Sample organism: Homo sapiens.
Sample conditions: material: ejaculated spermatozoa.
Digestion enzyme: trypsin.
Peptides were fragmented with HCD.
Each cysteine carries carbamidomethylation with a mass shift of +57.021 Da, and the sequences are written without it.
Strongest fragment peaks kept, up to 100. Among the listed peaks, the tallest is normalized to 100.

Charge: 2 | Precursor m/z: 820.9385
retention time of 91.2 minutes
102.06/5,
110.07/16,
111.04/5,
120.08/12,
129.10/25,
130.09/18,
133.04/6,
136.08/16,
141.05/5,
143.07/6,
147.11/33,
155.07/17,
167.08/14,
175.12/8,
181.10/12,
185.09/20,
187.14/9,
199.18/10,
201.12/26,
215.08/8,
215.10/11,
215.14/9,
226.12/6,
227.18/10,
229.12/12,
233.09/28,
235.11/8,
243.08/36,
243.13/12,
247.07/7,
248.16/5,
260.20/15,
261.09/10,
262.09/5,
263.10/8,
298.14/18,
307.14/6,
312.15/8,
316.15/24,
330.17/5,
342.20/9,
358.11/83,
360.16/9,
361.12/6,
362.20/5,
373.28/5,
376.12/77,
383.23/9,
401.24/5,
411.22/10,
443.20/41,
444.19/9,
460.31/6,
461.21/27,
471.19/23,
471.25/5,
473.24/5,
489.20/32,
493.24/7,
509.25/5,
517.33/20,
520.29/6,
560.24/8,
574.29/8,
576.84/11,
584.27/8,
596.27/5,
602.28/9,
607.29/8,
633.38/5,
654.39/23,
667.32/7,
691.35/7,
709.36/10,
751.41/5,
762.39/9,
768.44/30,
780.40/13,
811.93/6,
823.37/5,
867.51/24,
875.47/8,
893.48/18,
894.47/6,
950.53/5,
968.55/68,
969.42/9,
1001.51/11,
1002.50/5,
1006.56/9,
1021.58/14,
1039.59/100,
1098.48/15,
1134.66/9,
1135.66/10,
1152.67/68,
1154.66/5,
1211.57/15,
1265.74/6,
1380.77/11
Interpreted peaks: {"y1 +K": 147.11, "y2 +I": 260.20, "y3 +I": 373.28, "y4 +S": 460.31, "y5 +G": 517.33, "y6 +H": 654.39, "y7 +N": 768.44, "y8 +V": 867.51, "y9 +T": 968.55, "y10 +A": 1039.59, "y10++": 520.29, "y11 +L": 1152.67, "y11++": 576.84, "y12++ +I": 633.38, "y13 +D": 1380.77, "b2 +EM": 261.09, "b3 +D": 376.12, "b4 +I": 489.20, "b5 +L": 602.28, "b13++": 691.35, "y1-H2O": 129.10, "y1-NH3": 130.09, "y7-NH3": 751.41, "y10-H2O": 1021.58, "y11-H2O": 1134.66, "b2-H2O": 243.08, "b3-H2O": 358.11, "b4-H2O": 471.19, "b5-H2O": 584.27, "a1": 102.06, "a2": 233.09, "a4": 461.21, "a5": 574.29, "p-H2O++": 811.93, "int. IL-CO": 199.18, "int. TV": 201.12, "int. IL": 227.18, "int. DI": 229.12, "int. MD": 247.07, "int. DIL": 342.20, "int. MDI": 360.16, "int. MDIL": 473.24, "immonium H": 110.07, "y11-H2O isotope": 1135.66}
Best hit: EMDILATVNHGSIIK, confident
PTMs: none
Theoretical neutral mass: 1639.8603 Da
Precursor error: +1.3 ppm
Explained intensity: 64%
Organism: Homo sapiens
Measured neutral mass: 1639.862 Da
Order not fixed by the main ion series: E1-M2